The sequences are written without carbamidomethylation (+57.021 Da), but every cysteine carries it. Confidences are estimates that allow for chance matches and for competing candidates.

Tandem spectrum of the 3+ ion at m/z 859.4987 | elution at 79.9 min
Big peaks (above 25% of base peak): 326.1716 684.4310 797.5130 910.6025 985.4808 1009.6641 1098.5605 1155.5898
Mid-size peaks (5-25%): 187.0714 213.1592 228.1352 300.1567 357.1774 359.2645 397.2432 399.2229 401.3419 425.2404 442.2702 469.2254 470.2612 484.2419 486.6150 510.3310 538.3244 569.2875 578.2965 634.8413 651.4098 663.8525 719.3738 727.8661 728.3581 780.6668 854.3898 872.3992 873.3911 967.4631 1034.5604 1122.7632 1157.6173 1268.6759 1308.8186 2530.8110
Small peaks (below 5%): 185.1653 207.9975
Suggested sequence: AIM[Oxidation]HSTAGSLIGIGEIVLLPLDVLK (very strong, 99%)
PTMs: oxidation on M3
Elemental formula: C117H202N28O34S
Calculated mass: 2575.4659 Da
Precursor error: +3.2 ppm
Intensity explained: 85%
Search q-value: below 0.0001
Taxon: Gibberella zeae
Residues whose order the peaks leave open: A1-H4, S5-S9, G14-E15, P20-D22, V23-K25
Fragment assignments: y3 = 359.2645, y6 = 684.4310, y7 = 797.5130, y8 = 910.6025, y9 = 1009.6641, y10 = 1122.7632, y12 = 1308.8186, b4 = 469.2254, b9 = 872.3992, b10 = 985.4808, b11 = 1098.5605, b12 = 1155.5898, b12(2+) = 578.2965, b13 = 1268.6759, b13(2+) = 634.8413, b15(2+) = 727.8661, b9-18 = 854.3898, b10-18 = 967.4631, b10-18(2+) = 484.2419, b11-64 = 1034.5604, b12-18(2+) = 569.2875, int(IV-28) = 185.1653, int(GE) = 187.0714, int(IV) = 213.1592, int(GIG) = 228.1352, int(IGE) = 300.1567, int(PLD) = 326.1716, int(GIGE) = 357.1774, int(GEIV) = 399.2229, int(PLDV) = 425.2404, int(PLDVL) = 538.3244

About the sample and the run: Source species: Fusarium graminearum. Experimental condition: extract: stress granule-enriched fraction. The proteins underwent trypsin digestion. What were the spectra measured on? Q Exactive.